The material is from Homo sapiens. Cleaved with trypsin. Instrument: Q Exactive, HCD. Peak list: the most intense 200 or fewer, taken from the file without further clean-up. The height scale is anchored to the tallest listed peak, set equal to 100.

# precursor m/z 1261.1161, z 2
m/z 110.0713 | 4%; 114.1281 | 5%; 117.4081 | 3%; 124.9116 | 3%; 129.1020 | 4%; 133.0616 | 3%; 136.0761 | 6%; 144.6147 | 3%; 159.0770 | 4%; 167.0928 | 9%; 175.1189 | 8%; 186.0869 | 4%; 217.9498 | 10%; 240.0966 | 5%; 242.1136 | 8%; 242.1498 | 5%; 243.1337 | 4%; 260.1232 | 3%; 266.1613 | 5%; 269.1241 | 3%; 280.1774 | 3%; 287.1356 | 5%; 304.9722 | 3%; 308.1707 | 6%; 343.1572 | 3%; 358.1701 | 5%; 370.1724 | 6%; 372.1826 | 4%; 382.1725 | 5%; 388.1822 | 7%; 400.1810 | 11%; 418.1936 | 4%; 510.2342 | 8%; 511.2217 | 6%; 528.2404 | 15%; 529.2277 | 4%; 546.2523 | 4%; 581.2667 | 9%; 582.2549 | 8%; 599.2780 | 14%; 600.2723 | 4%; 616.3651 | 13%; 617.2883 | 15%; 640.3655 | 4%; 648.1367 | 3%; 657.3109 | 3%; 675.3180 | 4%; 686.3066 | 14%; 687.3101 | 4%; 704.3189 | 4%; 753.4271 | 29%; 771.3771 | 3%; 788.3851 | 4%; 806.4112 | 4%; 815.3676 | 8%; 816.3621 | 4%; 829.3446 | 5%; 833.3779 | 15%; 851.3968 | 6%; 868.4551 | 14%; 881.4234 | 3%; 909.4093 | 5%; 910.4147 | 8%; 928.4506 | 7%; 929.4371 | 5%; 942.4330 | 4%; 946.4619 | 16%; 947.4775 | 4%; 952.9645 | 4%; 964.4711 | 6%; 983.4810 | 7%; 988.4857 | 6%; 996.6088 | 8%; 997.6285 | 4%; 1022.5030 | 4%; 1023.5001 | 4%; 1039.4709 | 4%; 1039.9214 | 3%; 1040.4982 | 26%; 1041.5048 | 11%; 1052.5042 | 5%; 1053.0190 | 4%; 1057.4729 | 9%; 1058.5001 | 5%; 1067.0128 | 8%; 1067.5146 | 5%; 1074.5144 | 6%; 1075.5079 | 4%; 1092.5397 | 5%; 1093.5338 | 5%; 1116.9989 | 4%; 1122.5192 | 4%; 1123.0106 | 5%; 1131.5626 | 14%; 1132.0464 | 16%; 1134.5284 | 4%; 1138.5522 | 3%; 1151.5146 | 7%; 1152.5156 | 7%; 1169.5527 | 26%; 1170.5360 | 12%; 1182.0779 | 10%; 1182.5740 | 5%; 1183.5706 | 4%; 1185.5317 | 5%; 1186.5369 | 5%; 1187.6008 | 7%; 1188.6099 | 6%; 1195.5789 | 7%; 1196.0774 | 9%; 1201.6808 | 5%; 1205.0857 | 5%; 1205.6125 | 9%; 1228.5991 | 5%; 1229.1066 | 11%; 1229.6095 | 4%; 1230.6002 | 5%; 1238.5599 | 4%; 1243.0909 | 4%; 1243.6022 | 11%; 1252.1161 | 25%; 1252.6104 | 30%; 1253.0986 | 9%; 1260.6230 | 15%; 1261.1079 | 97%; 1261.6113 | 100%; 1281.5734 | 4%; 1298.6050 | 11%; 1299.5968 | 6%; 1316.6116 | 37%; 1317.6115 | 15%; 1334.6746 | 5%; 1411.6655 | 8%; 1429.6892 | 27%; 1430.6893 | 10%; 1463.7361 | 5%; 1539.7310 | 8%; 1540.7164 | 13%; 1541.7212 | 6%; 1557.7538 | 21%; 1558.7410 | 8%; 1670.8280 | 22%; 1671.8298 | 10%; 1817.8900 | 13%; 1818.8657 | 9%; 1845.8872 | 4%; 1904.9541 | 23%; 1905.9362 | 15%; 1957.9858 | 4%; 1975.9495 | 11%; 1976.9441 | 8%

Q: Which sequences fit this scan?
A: {"GTTGTQASFLQLFEGDDHKVEQL": "99%"}

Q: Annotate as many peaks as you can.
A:
110.0713,imm H
159.0770,b2
242.1136,b3-H2O
242.1498,y2-H2O
243.1337,y2-NH3
260.1232,b3
266.1613,int(HK)
269.1241,int(GTQ-H2O)
287.1356,int(GTQ)
358.1701,int(GTQA)
372.1826,y3-NH3
388.1822,int(TGTQ)
400.1810,b5-H2O
418.1936,b5
528.2404,b6-H2O
529.2277,b6-NH3
546.2523,b6
599.2780,b7-H2O
600.2723,b7-NH3
616.3651,y5
617.2883,b7
686.3066,b8-H2O
687.3101,b8-H2O 13C
704.3189,b8
753.4271,y6
833.3779,b9-H2O
851.3968,b9
868.4551,y7
946.4619,b10-H2O
952.9645,y16^2+
964.4711,b10
983.4810,y8
988.4857,y17^2+
1022.5030,y9-H2O
1023.5001,y9-H2O 13C
1040.4982,y9
1041.5048,y9 13C
1052.5042,y18^2+
1058.5001,b20-NH3^2+
1067.0128,b20^2+
1067.5146,b20^2+ 13C
1074.5144,b11-H2O
1092.5397,b11
1093.5338,b11 13C
1122.5192,b21-H2O^2+
1131.5626,y20^2+
1151.5146,y10-H2O
1152.5156,y10-H2O 13C
1169.5527,y10
1182.0779,y21^2+
1182.5740,y21^2+ 13C
1187.6008,b12-H2O
1188.6099,b12-H2O 13C
1195.5789,b22^2+
1196.0774,b22^2+ 13C
1205.6125,b12
1252.1161,prec-H2O^2+
1252.6104,prec-H2O^2+ 13C
1261.1079,prec^2+
1261.6113,prec^2+ 13C
1298.6050,y11-H2O
1316.6116,y11
1317.6115,y11 13C
1334.6746,b13-H2O
1411.6655,y12-H2O
1429.6892,y12
1430.6893,y12 13C
1463.7361,b14-H2O
1539.7310,y13-H2O
1540.7164,y13-NH3
1541.7212,y13-NH3 13C
1557.7538,y13
1670.8280,y14
1671.8298,y14 13C
1817.8900,y15
1904.9541,y16
1957.9858,y17-H2O
1975.9495,y17
1976.9441,y17 13C

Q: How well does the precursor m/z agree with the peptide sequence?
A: Error in ppm: +1.7 (calculated m/z 1261.1139).